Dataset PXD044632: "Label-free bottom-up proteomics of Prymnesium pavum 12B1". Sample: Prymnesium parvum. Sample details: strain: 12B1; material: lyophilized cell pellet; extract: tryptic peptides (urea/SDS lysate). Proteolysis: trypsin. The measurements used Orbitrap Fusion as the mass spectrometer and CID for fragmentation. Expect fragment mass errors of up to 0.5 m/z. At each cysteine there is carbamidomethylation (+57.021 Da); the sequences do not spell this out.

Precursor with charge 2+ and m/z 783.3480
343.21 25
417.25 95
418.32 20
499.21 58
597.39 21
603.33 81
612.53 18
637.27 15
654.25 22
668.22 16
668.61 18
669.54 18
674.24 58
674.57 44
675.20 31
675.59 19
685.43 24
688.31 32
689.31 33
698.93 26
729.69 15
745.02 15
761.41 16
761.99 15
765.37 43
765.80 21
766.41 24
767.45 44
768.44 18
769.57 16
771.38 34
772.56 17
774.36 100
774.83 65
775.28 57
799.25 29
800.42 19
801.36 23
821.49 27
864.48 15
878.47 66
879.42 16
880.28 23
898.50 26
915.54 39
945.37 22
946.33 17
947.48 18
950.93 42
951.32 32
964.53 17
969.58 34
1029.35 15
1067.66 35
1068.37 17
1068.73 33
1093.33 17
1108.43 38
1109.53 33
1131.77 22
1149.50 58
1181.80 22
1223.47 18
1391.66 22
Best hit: GLGDDTEGFAWGGQR [0.99]
Formula: C67H96N20O24
Precursor mass error: -5.9 ppm
Intensity explained: 38%
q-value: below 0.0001
Neutral mass: 1564.681 Da
Assigned peaks: 343.21 -> b4; 417.25 -> y4; 418.32 -> y4 13C; 603.33 -> y5; 612.53 -> y11²⁺; 674.24 -> y6; 688.31 -> b7; 774.36 -> precursor-H2O²⁺; 821.49 -> y7; 878.47 -> y8; 879.42 -> y8 13C; 945.37 -> b10-H2O; 946.33 -> b10-H2O 13C; 1108.43 -> y10; 1109.53 -> y10 13C; 1149.50 -> b11; 1223.47 -> y11; 1391.66 -> b14